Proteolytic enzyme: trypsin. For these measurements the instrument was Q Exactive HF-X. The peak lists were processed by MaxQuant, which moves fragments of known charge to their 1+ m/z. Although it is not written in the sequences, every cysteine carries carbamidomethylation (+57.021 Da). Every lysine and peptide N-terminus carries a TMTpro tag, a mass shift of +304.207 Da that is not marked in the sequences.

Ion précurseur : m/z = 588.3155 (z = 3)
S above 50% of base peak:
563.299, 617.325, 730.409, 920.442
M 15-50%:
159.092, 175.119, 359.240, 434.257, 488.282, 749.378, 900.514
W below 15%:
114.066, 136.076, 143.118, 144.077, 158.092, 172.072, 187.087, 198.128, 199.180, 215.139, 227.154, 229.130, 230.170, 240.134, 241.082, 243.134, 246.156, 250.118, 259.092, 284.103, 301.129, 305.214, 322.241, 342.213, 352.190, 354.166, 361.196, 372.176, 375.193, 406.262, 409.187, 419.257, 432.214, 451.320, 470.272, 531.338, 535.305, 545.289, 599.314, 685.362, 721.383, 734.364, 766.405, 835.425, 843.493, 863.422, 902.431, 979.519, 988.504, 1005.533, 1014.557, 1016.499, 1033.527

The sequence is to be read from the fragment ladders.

Precursor: m/z 588.3155; charge: 3+; neutral mass: 1761.925 Da.

y ions, from the C-terminus, starting at water plus a proton (19.018):
y1 175.119: +156.101 = R
y2 246.156: +71.037 = A
y3 359.240: +113.084 = L/I
y4 488.282: +129.042 = E
y5 617.325: +129.043 = E
y6 730.409: +113.084 = L/I
y7 843.493: +113.084 = L/I
y8 900.514: +57.021 = G
y9 1014.557: +114.043 = N
Last y ion to whole peptide (MH+): 748.37 = residues left unassigned

b-ion series, N-terminus onward, starting at 1.007 (a proton):
b1 434.257: +433.250 = E with the terminal +304.21
b2 563.299: +129.042 = E
b3 749.378: +186.079 = W
b4 863.422: +114.044 = N
b5 920.442: +57.020 = G
b6 1033.527: +113.085 = L/I

So the match is EEWNGLLEELAR, and its mass works out to 1761.922 Da. Caveat: nothing in these steps tells L from I.

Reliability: confident, 99%
Peak identities: int. NG-CO = 144.077 | y1-NH3 = 158.092 | Imm-W = 159.092 | int. NG = 172.072 | y1 = 175.119 | int. LE-CO = 215.139 | y2-NH3 = 229.130 | int. EE-H2O = 241.082 | int. LE = 243.134 | y2 = 246.156 | int. EE = 259.092 | int. WN = 301.129 | tag ion = 305.214 | y3-NH3 = 342.213 | int. LEE-H2O = 354.166 | y3 = 359.240 | int. LEE = 372.176 | a1 = 406.262 | b1 = 434.257 | y4-H2O = 470.272 | y4 = 488.282 | a2 = 535.305 | b2-H2O = 545.289 | b2 = 563.299 | y5-H2O = 599.314 | y5 = 617.325 | a3 = 721.383 | y6 = 730.409 | b3 = 749.378 | a4 = 835.425 | y7 = 843.493 | b4 = 863.422 | y8 = 900.514 | b5-H2O = 902.431 | b5 = 920.442 | a6 = 1005.533 | y9 = 1014.557 | b6-NH3 = 1016.499 | b6 = 1033.527